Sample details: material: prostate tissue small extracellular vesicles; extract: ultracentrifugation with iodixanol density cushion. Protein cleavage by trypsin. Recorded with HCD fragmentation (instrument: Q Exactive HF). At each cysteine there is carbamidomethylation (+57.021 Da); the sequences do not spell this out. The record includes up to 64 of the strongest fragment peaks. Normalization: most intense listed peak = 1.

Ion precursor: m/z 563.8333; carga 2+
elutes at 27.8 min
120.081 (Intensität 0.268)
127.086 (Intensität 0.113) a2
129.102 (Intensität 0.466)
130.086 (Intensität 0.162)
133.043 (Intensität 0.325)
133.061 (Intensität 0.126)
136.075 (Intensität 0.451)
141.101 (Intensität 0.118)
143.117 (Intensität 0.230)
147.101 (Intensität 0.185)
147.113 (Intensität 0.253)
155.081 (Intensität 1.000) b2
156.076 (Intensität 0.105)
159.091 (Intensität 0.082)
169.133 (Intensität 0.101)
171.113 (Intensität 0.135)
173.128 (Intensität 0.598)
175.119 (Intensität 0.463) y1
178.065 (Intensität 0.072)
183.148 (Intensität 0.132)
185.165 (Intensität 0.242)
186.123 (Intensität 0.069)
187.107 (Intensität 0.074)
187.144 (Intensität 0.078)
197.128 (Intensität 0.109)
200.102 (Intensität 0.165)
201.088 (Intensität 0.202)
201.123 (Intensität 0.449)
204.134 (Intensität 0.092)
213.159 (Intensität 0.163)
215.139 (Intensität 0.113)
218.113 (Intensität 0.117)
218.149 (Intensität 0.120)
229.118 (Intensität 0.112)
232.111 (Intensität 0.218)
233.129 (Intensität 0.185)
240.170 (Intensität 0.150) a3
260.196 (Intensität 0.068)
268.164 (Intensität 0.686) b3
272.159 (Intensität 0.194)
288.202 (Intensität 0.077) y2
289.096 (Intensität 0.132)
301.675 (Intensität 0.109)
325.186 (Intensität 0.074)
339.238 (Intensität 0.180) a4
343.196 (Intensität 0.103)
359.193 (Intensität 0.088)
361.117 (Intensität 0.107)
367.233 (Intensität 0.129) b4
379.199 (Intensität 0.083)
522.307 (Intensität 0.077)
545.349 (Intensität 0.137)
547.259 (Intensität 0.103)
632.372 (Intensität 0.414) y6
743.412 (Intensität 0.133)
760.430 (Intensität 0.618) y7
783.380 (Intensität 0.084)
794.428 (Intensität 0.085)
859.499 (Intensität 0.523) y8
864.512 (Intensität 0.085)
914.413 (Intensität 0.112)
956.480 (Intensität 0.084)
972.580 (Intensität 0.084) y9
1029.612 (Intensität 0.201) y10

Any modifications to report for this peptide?
No modification to report.

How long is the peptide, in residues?
Its length is 11 residues.

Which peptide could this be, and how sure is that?
PGIVQSGSIIR, 99%

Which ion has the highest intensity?
m/z 155.081 is b2: the first 2 residues (PG), charge 1+.